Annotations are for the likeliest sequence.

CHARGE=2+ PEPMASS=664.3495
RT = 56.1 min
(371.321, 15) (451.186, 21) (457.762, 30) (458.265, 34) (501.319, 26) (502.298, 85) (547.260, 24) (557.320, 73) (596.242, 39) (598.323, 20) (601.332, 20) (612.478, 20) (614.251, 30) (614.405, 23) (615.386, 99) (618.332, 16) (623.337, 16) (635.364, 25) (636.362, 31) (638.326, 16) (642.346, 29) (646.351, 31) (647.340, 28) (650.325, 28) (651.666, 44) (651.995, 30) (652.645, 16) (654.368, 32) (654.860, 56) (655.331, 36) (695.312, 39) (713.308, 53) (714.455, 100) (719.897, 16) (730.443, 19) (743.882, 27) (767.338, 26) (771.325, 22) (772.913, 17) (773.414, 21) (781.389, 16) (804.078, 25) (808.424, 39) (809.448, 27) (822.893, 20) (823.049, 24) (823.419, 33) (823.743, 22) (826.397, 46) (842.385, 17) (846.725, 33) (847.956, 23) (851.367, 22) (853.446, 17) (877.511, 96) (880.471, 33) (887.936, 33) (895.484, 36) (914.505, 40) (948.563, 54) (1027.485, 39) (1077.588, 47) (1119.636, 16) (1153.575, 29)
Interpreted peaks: y4 (502.298); y5 (615.386); y6 (714.455); y7 (877.511); y8 (948.563); y9 (1077.588); b4 (451.186); b5 (614.251); b6 (713.308); b7 (826.397); b10 (1153.575); b5-H2O (596.242); b6-H2O (695.312); parent-H2O²⁺ (655.331)
Interpretation: SYEAYVLN[Deamidated]IVR
Est. probability: 85%
Not ruled out: none of these (confidence 15%)
PTMs: deamidation on N8 | Elemental formula: C61H94N14O19 | Calculated mass: 1326.6820 Da | Precursor error: +1.9 ppm | Share of listed intensity explained: 37% | Bond coverage: 7 of 10 | Protein's organism: Homo sapiens

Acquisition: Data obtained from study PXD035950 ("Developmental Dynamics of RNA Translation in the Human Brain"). This sample is of Homo sapiens origin. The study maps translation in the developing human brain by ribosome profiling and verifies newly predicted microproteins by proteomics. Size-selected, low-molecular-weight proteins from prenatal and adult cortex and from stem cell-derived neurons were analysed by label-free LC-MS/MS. Experimental condition: material: cerebral cortex; time: adult. For digestion, trypsin was used. Setup: LTQ Orbitrap Velos, CID.